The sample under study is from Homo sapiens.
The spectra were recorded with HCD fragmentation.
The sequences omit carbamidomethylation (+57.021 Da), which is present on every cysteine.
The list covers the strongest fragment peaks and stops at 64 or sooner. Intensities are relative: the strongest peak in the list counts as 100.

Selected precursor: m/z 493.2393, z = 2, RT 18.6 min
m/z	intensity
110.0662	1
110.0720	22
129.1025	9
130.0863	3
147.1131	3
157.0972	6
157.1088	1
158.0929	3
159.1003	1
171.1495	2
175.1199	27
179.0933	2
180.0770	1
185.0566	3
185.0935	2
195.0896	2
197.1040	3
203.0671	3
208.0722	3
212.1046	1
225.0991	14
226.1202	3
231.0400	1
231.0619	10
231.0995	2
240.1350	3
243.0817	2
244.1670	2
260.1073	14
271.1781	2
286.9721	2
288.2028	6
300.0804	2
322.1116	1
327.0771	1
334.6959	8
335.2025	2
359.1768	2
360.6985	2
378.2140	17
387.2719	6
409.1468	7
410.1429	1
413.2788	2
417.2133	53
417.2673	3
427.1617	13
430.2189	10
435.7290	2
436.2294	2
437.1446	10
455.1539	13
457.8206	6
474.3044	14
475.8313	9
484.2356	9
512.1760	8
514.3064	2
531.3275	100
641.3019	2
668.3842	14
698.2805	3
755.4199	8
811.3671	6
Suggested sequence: DDSHGSVLR - 0.99
Explained intensity: 66%; Bond coverage: 8 of 8; From protein: ATP-dependent (S)-NAD(P)H-hydrate dehydratase (NAXD, Q8IW45); Residues: 225-233; Protein's organism: Homo sapiens; Neutral mass: 984.464 Da
Identified fragments: 175.1199 y1; 288.2028 y2; 387.2719 y3; 474.3044 y4; 531.3275 y5; 668.3842 y6; 334.6959 y6++; 755.4199 y7; 378.2140 y7++; 435.7290 y8++; 231.0619 b2; 455.1539 b4; 512.1760 b5; 698.2805 b7; 811.3671 b8; 157.1088 y1-H2O; 158.0929 y1-NH3; 271.1781 y2-NH3; 514.3064 y5-NH3; 300.0804 b3-H2O; 437.1446 b4-H2O; 203.0671 a2; 427.1617 a4; 484.2356 parent-H2O++; 195.0896 internal-HG; 197.1040 internal-SH-CO; 225.0991 internal-SH; 110.0720 imm(H); 436.2294 y8++ iso1